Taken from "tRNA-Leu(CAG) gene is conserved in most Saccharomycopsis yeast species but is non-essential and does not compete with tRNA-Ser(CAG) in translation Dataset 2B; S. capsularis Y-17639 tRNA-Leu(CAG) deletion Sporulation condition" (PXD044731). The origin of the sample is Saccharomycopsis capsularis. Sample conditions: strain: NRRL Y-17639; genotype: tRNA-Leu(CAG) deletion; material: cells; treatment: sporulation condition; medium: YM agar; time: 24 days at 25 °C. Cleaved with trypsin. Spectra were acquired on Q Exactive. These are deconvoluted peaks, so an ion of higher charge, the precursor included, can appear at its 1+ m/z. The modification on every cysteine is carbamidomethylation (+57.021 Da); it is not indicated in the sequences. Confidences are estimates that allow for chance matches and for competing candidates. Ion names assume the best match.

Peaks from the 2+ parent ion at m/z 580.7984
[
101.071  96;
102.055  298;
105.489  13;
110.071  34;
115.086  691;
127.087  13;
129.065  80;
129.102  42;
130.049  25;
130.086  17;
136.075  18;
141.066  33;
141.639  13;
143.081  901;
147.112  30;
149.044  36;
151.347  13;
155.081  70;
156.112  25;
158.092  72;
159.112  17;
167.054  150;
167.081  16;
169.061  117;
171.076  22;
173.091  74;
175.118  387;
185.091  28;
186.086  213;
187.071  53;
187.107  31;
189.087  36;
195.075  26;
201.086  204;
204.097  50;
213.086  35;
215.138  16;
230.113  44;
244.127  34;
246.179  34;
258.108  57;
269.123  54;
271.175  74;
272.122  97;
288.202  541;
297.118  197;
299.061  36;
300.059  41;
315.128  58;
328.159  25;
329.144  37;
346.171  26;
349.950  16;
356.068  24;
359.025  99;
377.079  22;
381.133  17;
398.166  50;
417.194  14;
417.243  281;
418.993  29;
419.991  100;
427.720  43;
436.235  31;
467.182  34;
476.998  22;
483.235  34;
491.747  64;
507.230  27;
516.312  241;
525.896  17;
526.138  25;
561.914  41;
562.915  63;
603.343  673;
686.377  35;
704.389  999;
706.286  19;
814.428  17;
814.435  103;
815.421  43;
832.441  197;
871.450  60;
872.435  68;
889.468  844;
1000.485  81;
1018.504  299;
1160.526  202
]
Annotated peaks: 175.118 [y1 +R] | 288.202 [y2 +I] | 417.243 [y3 +E] | 516.312 [y4 +V] | 603.343 [y5 +S] | 704.389 [y6 +T] | 832.441 [y7 +Q] | 889.468 [y8 +G] | 1018.504 [y9 +E] | 143.081 [b2 +AA] | 272.122 [b3 +E] | 329.144 [b4 +G] | 158.092 [y1-NH3] | 271.175 [y2-NH3] | 686.377 [y6-H2O] | 814.435 [y7-H2O] | 815.421 [y7-NH3] | 871.450 [y8-H2O] | 872.435 [y8-NH3] | 436.235 [y8-H2O++] | 115.086 [a2] | 244.127 [a3] | 159.112 [SV-CO internal] | 169.061 [EG-H2O internal] | 171.076 [TS-H2O internal] | 173.091 [AE-CO internal] | 186.086 [GQ internal] | 187.071 [EG internal] | 187.107 [SV internal] | 189.087 [TS internal] | 201.086 [AE internal] | 230.113 [QT internal] | 258.108 [AEG internal] | 297.118 [EGQ-H2O internal] | 315.128 [EGQ internal] | 417.194 [TSVE internal] | 101.071 [immonium Q] | 102.055 [immonium E]
Candidates, best first:
1. AAEGQTSVEIR (almost certain)
Mods: none
Chemical formula: C47H81N15O19
Error: -0.9 ppm
Intensity explained: 80%
Bond coverage: 9 of 10
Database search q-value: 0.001
From protein: Hsp70 family ATPase (DASC09_040250, A0AAV5QP65)
Measured neutral mass: 1159.582 Da
Peptide ends: one end was not made by the enzyme